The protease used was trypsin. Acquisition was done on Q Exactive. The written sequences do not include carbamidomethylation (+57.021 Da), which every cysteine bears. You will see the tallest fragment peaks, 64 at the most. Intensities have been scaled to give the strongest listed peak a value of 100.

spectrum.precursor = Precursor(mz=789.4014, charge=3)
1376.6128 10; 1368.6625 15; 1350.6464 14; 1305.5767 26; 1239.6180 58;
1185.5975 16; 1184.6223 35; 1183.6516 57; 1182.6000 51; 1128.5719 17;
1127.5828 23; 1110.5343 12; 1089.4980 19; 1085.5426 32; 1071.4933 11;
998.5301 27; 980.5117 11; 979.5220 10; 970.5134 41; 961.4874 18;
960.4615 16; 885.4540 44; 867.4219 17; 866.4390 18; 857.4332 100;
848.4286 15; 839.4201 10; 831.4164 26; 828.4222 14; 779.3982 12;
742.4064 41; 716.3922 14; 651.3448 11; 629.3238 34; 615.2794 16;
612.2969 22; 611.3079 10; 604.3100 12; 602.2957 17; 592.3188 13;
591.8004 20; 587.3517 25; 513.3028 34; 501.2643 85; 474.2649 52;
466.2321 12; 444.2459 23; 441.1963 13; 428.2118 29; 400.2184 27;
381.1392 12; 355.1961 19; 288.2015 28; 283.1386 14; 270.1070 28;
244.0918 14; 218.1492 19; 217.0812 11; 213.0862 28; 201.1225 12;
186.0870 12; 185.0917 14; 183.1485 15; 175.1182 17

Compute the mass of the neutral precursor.
That works out to 2365.182 Da: (m/z − 1.00728) × 3.

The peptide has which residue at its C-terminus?
K, that is, lysine.

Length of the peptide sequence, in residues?
The peptide is 23 residues long.

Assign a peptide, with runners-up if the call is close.
IKGDVPSMGLEGPDIDLQGPEAK
Posterior probability: 99%

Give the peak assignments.
185.0917 PS internal; 186.0870 QG internal; 201.1225 y2-NH3; 213.0862 PD internal; 218.1492 y2; 270.1070 GPD internal; 283.1386 QGP internal; 400.2184 KGDV internal; 441.1963 PDID internal; 444.2459 y4; 501.2643 y5; 513.3028 b5; 591.8004 y11²⁺; 611.3079 y6-H2O; 612.2969 y6-NH3; 615.2794 PSMGLE internal; 629.3238 y6; 742.4064 y7; 828.4222 b8; 839.4201 y8-H2O; 857.4332 y8; 885.4540 b9; 970.5134 y9; 980.5117 b10-H2O; 998.5301 b10; 1085.5426 y10; 1110.5343 b22²⁺; 1127.5828 b11; 1182.6000 y11; 1239.6180 y12; 1350.6464 y13-H2O; 1368.6625 y13
Further peaks fit a co-eluting peptide: IAESHLQSISNLNENQASEEEDELGELR [z=4] - 175.1182 y1; 288.2015 y2; 474.2649 y4; 587.3517 y5; 651.3448 b6; 716.3922 y6; 779.3982 b7; 831.4164 y7; 866.4390 b8; 960.4615 y8; 979.5220 b9; 1089.4980 y9; 1305.5767 y11; 1376.6128 y12